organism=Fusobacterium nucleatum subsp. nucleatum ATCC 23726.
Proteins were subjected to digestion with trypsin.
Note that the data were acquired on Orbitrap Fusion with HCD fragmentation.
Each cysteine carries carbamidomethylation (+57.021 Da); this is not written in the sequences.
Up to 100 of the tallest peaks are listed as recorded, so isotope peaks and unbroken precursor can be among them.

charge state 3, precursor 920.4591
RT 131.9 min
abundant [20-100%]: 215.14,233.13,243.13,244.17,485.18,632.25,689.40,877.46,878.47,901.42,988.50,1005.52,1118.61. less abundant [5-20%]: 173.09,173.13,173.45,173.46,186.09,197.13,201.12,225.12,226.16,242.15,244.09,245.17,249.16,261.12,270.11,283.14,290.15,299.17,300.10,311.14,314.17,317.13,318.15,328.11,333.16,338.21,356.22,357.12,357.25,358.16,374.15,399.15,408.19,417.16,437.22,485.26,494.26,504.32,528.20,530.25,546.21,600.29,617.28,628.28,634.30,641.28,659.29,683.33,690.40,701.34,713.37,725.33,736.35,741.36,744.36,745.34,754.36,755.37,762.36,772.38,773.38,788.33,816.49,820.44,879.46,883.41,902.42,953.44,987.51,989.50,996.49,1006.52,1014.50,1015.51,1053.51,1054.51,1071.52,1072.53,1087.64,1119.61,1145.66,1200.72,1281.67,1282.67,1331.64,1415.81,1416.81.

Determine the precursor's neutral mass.
By the relation M = (m/z − 1.00728) × 3, M is 2758.355 Da.

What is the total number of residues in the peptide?
24 residues.

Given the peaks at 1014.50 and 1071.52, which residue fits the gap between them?
Spacing 57.02 -> glycine (G), residue mass 57.02.

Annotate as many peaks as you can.
173.09: internal TA, 186.09: internal QG, 215.14: a2, 225.12: b2-H2O, 226.16: y2-H2O, 233.13: internal PY-CO, 242.15: internal IQ, 243.13: b2, 244.17: y2, 245.17: y2 isotope, 261.12: internal PY, 283.14: internal YF-CO, 299.17: internal IQG, 311.14: internal YF, 314.17: internal AEL, 317.13: internal QGM, 318.15: internal GPY, 333.16: internal GQF, 338.21: b3-H2O, 356.22: b3, 357.25: y3, 358.16: internal LED, 374.15: internal QGMG, 408.19: internal PYF, 417.16: internal EDTA, 485.26: b4, 504.32: y4, 600.29: b5, 683.33: b6-H2O, 689.40: y6, 690.40: y6 isotope, 701.34: b6, 754.36: b7-H2O, 755.37: b7-H2O isotope, 772.38: b7, 773.38: b7 isotope, 820.44: y7, 877.46: y8, 878.47: y8 isotope, 879.46: y8 2nd isotope, 883.41: b8-H2O, 901.42: b8, 902.42: b8 isotope, 988.50: y9-NH3, 989.50: y9-NH3 isotope, 996.49: b9-H2O, 1005.52: y9, 1006.52: y9 isotope, 1014.50: b9, 1015.51: b9 isotope, 1053.51: b10-H2O, 1054.51: b10-H2O isotope, 1071.52: b10, 1072.53: b10 isotope, 1118.61: y10, 1119.61: y10 isotope, 1281.67: y11, 1282.67: y11 isotope, 1331.64: b12

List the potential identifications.
- ELLEDTAELGPYFYIQGMGQFLPK: firm

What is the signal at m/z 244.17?
The signal at m/z 244.17 is annotated y2: the last 2 residues (PK), charge 1+.

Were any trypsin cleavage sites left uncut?
No site was missed.

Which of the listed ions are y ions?
y2, y3, y4, y6, y7, y8, y9, y10 and y11.

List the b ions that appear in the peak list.
b2, b3, b4, b5, b6, b7, b8, b9, b10 and b12.